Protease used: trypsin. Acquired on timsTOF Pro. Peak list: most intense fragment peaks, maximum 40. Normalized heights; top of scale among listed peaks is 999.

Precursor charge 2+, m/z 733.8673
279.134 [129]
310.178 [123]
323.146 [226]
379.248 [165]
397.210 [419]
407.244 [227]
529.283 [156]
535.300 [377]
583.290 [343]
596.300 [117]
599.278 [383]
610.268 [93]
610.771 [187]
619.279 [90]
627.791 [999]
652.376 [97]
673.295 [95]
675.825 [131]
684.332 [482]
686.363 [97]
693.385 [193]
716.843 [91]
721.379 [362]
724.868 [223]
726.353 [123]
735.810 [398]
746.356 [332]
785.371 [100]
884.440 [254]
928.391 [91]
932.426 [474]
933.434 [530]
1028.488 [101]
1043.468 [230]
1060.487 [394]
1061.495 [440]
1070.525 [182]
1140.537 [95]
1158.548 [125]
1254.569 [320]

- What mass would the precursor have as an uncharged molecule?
  By the relation M = (m/z − 1.00728) × 2, M is 1465.720 Da.

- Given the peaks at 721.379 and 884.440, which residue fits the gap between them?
  Taking the difference yields 163.061, in agreement with tyrosine (Y), residue mass 163.063.

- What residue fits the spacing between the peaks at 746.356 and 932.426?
  Observed 186.070, residue mass 186.079, matched to tryptophan (W).

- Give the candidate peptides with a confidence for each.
  VIGHQWYWSYK (prob. 0.99)

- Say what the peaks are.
  y2 (310.178), int GHQ (323.146), a4 (379.248), y3 (397.210), b4 (407.244), b5 (535.300), y4 (583.290), y8²⁺ (599.278), y9-NH3²⁺ (619.279), y9²⁺ (627.791), y10-NH3²⁺ (675.825), y10²⁺ (684.332), a6 (693.385), b6 (721.379), parent-H2O²⁺ (724.868), y5 (746.356), b7 (884.440), y6 (932.426), y6 M+1 (933.434), y7-NH3 (1043.468), y7 (1060.487), y7 M+1 (1061.495), b8 (1070.525), b9-NH3 (1140.537), y9 (1254.569)

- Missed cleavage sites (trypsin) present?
  No, none.

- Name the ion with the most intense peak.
  The signal at m/z 627.791 corresponds to y9²⁺, namely the last 9 residues (GHQWYWSYK), charge 2+.

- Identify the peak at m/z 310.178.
  You are looking at y2 at m/z 310.178, which corresponds to the last 2 residues (YK), charge 1+.